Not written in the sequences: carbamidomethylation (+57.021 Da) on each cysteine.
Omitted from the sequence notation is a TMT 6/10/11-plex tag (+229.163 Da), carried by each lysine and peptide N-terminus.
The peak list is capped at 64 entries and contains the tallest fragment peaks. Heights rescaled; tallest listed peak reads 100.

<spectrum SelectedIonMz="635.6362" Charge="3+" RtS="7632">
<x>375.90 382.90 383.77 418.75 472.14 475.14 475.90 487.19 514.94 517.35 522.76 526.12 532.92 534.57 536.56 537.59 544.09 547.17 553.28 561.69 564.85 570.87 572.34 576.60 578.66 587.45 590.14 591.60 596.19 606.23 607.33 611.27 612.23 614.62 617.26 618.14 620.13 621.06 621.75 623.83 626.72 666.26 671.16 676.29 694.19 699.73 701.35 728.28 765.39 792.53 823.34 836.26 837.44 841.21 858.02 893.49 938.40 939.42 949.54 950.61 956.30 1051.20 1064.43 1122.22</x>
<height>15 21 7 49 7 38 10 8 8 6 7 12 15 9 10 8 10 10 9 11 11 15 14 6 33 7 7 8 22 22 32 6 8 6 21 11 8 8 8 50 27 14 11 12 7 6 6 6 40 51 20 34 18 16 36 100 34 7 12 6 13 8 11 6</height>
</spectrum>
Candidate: LCYVALDFENEMAT - 0.99
Precursor mass error: -1.6 ppm | Explained intensity: 46% | Bonds covered: 9 of 13 | Neutral mass: 1903.887 Da | Residues whose order the peaks leave open: L1-Y3, E9-E11
Peaks accounted for:
694.19	y6+
841.21	y7+ +F
956.30	y8+ +D
666.26	b3+ +LCY
765.39	b4+ +V
836.26	b5+ +A
418.75	b5++
949.54	b6+ +L
1064.43	b7+ +D
532.92	b7++
606.23	b8++ +F
792.53	b11++ +ENE
858.02	b12++ +M
893.49	b13++ +A
547.17	y5-H2O+
475.14	a2+
837.44	b5+ isotope
950.61	b6+ isotope

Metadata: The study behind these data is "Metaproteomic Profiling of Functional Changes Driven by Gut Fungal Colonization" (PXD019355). Sample species: Mus musculus. Recorded for this sample: material: jejunal tissue. Digestion was done with trypsin. The measurements used Orbitrap Fusion Lumos as the mass spectrometer and CID for fragmentation. Fragments were measured at unit resolution, so match them within 0.5 m/z.